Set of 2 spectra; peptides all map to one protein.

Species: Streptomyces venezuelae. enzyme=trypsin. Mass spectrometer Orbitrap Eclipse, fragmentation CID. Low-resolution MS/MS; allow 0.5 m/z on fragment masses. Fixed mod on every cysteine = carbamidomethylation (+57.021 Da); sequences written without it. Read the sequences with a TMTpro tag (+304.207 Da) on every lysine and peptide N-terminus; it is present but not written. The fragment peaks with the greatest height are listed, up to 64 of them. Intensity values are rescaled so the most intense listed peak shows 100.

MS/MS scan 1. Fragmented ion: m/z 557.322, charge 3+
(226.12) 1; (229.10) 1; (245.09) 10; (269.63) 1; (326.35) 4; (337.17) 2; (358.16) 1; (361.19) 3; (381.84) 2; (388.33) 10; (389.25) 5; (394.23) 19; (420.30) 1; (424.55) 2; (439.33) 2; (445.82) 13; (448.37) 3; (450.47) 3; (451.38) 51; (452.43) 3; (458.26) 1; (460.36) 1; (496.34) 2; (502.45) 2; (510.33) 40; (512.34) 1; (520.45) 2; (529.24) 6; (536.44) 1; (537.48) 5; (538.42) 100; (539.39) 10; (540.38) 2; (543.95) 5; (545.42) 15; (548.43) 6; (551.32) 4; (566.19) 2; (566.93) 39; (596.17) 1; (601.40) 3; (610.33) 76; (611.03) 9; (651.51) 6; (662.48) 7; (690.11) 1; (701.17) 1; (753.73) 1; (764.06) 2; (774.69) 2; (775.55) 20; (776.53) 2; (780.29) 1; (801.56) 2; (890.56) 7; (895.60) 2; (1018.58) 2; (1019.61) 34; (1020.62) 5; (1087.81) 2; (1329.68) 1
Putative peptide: DELIDEISK
Match probability: 99%
Ions assigned: 538.42: y_2, 610.33: b_8++, 451.38: y_1, 510.33: b_6++, 566.93: b_7++, 1019.61: b_6, 775.55: b_4, 445.82: b_5++, 539.39: y_2 M+1, 388.33: b_4++, 662.48: b_3, 890.56: b_5, 651.51: y_3, 1020.62: b_6 M+1, 326.35: y_3++, 448.37: y_5++, 601.40: b_8-H2O++, 452.43: y_1 M+1, 439.33: y_5-H2O++, 776.53: b_4 M+1, 895.60: y_5

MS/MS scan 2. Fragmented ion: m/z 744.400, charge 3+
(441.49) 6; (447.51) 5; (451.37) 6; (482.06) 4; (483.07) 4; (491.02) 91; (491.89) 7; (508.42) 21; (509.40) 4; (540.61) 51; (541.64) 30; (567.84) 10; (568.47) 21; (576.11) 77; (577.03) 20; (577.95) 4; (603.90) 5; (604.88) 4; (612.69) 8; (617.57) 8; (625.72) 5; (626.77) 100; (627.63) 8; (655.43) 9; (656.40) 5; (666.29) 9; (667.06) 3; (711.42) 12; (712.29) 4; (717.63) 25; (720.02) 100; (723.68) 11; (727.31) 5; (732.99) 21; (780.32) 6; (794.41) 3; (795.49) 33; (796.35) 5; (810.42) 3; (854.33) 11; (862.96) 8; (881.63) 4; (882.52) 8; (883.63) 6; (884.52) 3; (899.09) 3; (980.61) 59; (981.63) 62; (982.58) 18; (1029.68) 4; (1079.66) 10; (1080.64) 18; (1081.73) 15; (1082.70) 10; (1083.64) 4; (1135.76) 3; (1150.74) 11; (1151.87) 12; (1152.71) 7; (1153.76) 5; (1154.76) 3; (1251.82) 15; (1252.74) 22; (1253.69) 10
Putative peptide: NEFDAVVATPDLM[+15.9949]GK
Match probability: 99%
Ions assigned: 626.77: y_9++ or b_9++, 491.02: y_6++ or b_6++, 576.11: b_8++, 980.61: y_6 or b_6, 540.61: b_7++, 508.42: y_2, 1251.82: y_9 or b_9, 711.42: y_11++, 723.68: b_11-H2O++, 1150.74: b_8, 1079.66: b_7, 655.43: y_3, 617.57: b_9-H2O++ or y_9-H2O++, 451.37: y_1, 656.40: y_3 M+1, 509.40: y_2 M+1, 881.63: b_5, 1135.76: y_8-NH3, 810.42: b_4

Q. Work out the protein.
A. Large ribosomal subunit protein uL1 (rplA, A0A5P2ARF9).

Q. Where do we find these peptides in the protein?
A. DELIDEISK (97-105), NEFDAVVATPDLMGK (110-124).

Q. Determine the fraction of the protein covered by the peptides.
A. 24 of 242 residues, which is 10%.